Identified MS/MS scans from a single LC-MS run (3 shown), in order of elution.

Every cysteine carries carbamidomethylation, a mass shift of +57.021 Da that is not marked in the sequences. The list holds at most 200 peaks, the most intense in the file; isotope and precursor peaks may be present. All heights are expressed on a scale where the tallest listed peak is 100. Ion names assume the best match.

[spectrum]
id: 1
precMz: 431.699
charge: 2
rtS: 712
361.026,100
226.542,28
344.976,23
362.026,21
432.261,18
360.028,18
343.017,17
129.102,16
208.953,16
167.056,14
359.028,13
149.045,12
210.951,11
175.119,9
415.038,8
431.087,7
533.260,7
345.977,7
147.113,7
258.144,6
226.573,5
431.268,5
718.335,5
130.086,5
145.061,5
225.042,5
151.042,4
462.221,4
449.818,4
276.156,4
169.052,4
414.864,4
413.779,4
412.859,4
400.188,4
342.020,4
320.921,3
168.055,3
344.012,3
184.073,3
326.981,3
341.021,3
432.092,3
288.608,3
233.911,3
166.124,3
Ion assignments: 147.113 (y1), 276.156 (y2), 462.221 (y4), 533.260 (y5), 718.335 (y7), 145.061 (b2), 129.102 (y1-H2O), 130.086 (y1-NH3), 258.144 (y2-H2O), 184.073 (b3-H2O)
Possible sequences:
* GSGQAGEEK, probability 90%

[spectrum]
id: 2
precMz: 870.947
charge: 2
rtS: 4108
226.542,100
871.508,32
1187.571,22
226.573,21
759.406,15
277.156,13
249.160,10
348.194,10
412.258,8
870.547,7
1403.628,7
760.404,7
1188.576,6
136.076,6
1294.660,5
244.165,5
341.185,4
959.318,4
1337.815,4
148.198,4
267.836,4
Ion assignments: 244.165 (y2), 412.258 (y4), 759.406 (y7), 277.156 (b2), 348.194 (b3), 249.160 (a2), 136.076 (imm(Y)), 760.404 (y7 isotope)
Possible sequences:
* YIAVTFATDPSYPAPK, probability 90%

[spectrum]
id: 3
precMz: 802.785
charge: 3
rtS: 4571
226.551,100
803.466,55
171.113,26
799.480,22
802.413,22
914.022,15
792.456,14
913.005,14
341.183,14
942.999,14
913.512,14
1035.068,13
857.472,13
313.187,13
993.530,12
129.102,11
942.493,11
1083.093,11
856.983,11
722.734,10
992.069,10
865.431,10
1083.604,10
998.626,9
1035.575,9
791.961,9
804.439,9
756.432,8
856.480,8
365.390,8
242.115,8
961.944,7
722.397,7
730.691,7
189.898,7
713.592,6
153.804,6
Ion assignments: 799.480 (y7), 998.626 (y9), 756.432 (y14^2), 791.961 (y15^2), 856.480 (y16^2), 913.005 (y17^2), 1083.093 (y21^2), 171.113 (b2), 804.439 (b17^2), 242.115 (int. PSG), 341.183 (int. PSGV), 792.456 (y15^2 isotope), 856.983 (y16^2 isotope), 913.512 (y17^2 isotope), 1083.604 (y21^2 isotope)
Possible sequences:
* VAAPSGVIEAGEVEVAKGNLLQVR, probability 90%

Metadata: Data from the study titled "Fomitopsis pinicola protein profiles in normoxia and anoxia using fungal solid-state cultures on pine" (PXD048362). Derived from Fomitopsis pinicola. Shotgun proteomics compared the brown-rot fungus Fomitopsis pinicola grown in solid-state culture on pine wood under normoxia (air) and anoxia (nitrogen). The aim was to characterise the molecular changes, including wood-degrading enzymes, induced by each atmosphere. Digested with trypsin. Acquired on Orbitrap Exploris 480.